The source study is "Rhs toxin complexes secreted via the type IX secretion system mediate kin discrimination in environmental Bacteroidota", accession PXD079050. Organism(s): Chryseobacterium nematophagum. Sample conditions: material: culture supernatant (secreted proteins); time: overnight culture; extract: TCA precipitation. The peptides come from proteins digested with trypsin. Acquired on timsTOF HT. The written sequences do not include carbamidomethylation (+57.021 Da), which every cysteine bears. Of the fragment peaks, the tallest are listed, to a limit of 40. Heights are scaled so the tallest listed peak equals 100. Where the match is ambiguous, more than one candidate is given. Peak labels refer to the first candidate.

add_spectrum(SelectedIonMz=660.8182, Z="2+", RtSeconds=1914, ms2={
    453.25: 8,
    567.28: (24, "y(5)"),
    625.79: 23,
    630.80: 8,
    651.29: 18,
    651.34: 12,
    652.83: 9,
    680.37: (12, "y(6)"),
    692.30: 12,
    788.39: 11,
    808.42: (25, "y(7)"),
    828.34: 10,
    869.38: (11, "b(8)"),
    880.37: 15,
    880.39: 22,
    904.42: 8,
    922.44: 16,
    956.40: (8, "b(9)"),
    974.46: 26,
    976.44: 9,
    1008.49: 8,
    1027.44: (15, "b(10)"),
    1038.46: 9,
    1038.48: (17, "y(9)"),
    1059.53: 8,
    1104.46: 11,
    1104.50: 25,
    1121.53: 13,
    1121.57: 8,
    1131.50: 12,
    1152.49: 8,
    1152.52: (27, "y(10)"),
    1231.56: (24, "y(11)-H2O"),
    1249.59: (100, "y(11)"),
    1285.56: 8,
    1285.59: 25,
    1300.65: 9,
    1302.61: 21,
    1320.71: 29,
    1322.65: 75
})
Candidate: APNDDQLDSAFK - probable
Molecular formula: C56H85N15O22
Matched intensity: 35%
Measured neutral mass: 1319.622 Da
Order not shown by the fragments: F11-K12